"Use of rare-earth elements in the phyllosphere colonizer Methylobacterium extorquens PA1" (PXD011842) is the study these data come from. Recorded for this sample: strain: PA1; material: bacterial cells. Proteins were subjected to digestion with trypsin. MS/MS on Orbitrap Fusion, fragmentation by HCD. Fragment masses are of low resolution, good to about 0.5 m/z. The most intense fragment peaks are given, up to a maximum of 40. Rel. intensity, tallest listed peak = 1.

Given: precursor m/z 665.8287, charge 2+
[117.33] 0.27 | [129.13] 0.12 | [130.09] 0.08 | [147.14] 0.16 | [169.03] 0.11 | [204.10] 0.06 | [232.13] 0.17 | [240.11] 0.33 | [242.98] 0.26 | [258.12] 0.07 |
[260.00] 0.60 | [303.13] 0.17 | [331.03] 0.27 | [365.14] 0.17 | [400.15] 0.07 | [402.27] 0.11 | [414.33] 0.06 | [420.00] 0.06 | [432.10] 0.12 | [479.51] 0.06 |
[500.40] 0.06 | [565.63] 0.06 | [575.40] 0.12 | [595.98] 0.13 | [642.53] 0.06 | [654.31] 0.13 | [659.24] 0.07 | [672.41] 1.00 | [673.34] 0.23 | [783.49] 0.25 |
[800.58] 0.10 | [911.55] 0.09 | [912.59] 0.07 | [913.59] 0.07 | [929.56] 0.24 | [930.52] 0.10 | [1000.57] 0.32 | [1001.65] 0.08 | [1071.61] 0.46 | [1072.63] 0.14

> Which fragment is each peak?
129.13 -> y1-H2O, 147.14 -> y1, 232.13 -> a2, 260.00 -> b2, 303.13 -> a3, 365.14 -> y3, 402.27 -> b4, 575.40 -> y5, 659.24 -> b6, 672.41 -> y6, 673.34 -> y6 13C, 783.49 -> y7-NH3, 800.58 -> y7, 911.55 -> y8-H2O, 929.56 -> y8, 930.52 -> y8 13C, 1000.57 -> y9, 1001.65 -> y9 13C, 1071.61 -> y10, 1072.63 -> y10 13C

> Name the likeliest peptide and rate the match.
VC[Carbamidomethyl]AAEQPPLSMK
Confidence: confident, 99%